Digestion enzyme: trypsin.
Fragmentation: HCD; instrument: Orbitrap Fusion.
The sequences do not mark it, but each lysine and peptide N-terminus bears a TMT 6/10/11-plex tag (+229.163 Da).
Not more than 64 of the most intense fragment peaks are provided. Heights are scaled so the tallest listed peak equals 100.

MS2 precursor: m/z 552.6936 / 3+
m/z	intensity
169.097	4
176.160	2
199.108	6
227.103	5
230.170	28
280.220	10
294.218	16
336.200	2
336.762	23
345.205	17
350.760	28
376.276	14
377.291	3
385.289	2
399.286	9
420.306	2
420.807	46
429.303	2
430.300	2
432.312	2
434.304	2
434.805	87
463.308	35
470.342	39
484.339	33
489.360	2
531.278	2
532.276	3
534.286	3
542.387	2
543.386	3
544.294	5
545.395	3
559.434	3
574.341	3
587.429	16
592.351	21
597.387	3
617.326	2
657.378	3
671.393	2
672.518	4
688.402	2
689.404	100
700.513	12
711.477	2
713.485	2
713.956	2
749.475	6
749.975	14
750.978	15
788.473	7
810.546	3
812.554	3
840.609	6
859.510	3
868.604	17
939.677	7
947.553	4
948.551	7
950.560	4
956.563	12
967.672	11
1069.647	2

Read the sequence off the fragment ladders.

Given a precursor m/z of 552.6936 and a charge of 3+, the neutral mass equals 1655.059 Da.

y series | from C-terminus | start H2O + H+ (19.018):
y1 376.276: +357.258 = K(+229.16)
y2 463.308: +87.032 = S
y3 592.351: +129.043 = E
y4 689.404: +97.053 = P
y5 788.473: +99.069 = V
y6 859.510: +71.037 = A
y7 956.563: +97.053 = P
y8 1069.647: +113.084 = L/I
Gap between the last y ion and the whole peptide (MH+): 586.42 = K(+229.16) with the terminal +229.16

b ladder (N-terminus first), start = proton (1.007):
b1 587.429: +586.422 = K(+229.16) with the terminal +229.16
b2 700.513: +113.084 = L/I
b4 868.604: +168.091 = a gap that could be A + P
b5 967.672: +99.068 = V

Matched to KLPAVPESK, 1655.059 Da calc. The ladders do not distinguish L from I.

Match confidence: 99%
Marked peaks:
169.097,int(PA)
199.108,int(PE-CO)
227.103,int(PE)
230.170,tag ion
294.218,b(1)²⁺
336.200,y(4)-H2O²⁺
345.205,y(4)²⁺
350.760,b(2)²⁺
376.276,y(1)
399.286,b(3)²⁺
434.805,b(4)²⁺
463.308,y(2)
484.339,b(5)²⁺
559.434,a(1)
574.341,y(3)-H2O
587.429,b(1)
592.351,y(3)
597.387,b(7)²⁺
671.393,y(4)-H2O
672.518,a(2)
689.404,y(4)
700.513,b(2)
788.473,y(5)
840.609,a(4)
859.510,y(6)
868.604,b(4)
939.677,a(5)
956.563,y(7)
967.672,b(5)
1069.647,y(8)